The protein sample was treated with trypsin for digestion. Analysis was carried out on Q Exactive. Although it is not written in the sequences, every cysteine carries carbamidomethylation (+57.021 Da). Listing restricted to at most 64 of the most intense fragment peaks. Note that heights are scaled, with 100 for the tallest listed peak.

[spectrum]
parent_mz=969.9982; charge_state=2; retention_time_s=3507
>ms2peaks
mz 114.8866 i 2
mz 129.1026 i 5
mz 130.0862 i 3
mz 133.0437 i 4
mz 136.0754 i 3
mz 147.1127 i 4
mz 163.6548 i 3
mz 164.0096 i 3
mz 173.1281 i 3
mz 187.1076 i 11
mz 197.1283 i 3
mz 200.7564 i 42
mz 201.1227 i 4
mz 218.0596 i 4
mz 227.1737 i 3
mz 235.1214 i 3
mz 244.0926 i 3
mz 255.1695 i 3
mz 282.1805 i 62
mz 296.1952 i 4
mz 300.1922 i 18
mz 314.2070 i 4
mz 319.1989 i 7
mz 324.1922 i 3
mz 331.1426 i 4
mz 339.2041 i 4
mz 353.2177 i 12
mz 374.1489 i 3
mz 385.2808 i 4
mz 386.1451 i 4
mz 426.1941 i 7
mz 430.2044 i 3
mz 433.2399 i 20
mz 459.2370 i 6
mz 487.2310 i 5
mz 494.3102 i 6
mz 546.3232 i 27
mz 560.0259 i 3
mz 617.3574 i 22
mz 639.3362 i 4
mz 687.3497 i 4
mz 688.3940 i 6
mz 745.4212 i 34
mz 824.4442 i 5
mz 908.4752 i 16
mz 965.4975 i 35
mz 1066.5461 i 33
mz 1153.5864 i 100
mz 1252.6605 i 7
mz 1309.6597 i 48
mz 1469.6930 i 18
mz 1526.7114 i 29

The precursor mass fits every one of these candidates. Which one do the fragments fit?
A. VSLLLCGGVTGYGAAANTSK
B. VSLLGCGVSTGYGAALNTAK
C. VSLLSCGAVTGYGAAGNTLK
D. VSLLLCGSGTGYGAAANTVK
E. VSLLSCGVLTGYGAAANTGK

The peptide is VSLLGCGVSTGYGAALNTAK (B). Matched b and y ions per candidate: 4 for A, 18 for B, 4 for C, 4 for D and 4 for E.

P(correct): 0.99
Annotation: {"147.1127": "y1", "319.1989": "y3", "433.2399": "y4", "546.3232": "y5", "617.3574": "y6", "688.3940": "y7", "745.4212": "y8", "908.4752": "y9", "965.4975": "y10", "1066.5461": "y11", "1153.5864": "y12", "1252.6605": "y13", "1309.6597": "y14", "1469.6930": "y15", "1526.7114": "y16", "187.1076": "b2", "300.1922": "b3", "687.3497": "b7", "129.1026": "y1-18", "130.0862": "y1-17", "201.1227": "y2-17", "282.1805": "b3-18", "218.0596": "int. GC", "227.1737": "int. LL", "296.1952": "int. SLL-18", "314.2070": "int. SLL", "331.1426": "int. LGC", "374.1489": "int. GCGV", "133.0437": "immonium C(cam)", "136.0754": "immonium Y"}